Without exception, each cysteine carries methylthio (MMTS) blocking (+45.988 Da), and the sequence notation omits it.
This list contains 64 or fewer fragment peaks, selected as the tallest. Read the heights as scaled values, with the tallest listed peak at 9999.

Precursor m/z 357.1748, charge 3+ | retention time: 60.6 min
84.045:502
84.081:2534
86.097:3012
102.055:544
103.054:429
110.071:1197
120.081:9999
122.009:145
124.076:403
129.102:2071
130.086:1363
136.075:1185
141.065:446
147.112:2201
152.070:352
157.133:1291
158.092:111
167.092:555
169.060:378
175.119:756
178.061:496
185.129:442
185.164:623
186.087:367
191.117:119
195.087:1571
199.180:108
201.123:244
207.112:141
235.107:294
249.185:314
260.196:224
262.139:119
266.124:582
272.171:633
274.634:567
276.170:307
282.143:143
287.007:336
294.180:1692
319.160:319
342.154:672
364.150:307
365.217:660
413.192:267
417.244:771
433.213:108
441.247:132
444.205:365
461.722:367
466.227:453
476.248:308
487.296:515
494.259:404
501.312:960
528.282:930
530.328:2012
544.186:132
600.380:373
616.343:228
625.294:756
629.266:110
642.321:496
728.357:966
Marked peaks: y1 = 147.112, y2 = 294.180, y3 = 365.217, y4 = 494.259, y6 = 728.357, y7^2 = 433.213, y8^2 = 461.722, b3 = 342.154, b4 = 413.192, y1-18 = 129.102, y1-17 = 130.086, y2-18 = 276.170, y4-18 = 476.248, GH-28 internal = 167.092, GH internal = 195.087, AY-28 internal = 207.112, AY internal = 235.107, GHA internal = 266.124, AYE internal = 364.150, Imm-E-18 = 84.045, Imm-K-17 = 84.081, Imm-E = 102.055, Imm-H = 110.071, Imm-F = 120.081, Imm-Y = 136.075
Candidates: {"FGHAYEAFK": "99%"}
Chemical formula: C52H68N12O13
Calculated mass: 1068.5029 Da
Mass error: -0.3 ppm
Explained intensity: 60%
Backbone bonds with an ion: 8 of 8
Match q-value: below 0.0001
Protein's organism: Saccharomyces cerevisiae

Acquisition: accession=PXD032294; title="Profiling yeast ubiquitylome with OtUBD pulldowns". Source species: Saccharomyces cerevisiae. Digested with trypsin. Analysis was carried out on Q Exactive.